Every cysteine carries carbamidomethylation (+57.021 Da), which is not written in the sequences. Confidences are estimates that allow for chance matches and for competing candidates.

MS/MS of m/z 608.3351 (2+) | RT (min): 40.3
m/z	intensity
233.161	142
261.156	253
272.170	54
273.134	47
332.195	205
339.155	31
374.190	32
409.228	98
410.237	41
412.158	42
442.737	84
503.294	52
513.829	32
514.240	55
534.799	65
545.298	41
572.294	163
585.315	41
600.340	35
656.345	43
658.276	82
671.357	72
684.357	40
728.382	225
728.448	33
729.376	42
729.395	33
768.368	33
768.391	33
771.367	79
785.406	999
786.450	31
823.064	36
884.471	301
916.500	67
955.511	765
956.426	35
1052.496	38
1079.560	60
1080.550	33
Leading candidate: FLAVGGVYHPR
How sure: 0.99
Monoisotopic mass: 1214.6560 Da; Share of listed intensity explained: 76%; Protein: Glutathione S-transferase 3, mitochondrial (MGST3, O14880); Protein positions: 74-84; Order not fixed by the main ion series: P10-R11
What each peak is:
y7 785.406
y9 955.511
y8 884.471
b2 261.156
y6 728.382
b3 332.195
y4 572.294
a2 233.161
y3 409.228
y8++ 442.737
y5 671.357
y10++ 534.799
y2 272.170
b6 545.298
y7-NH3 768.368

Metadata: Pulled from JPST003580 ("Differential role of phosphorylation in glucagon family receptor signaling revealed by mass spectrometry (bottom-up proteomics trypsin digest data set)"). The sample was obtained from Homo sapiens. The peptides come from proteins digested with trypsin.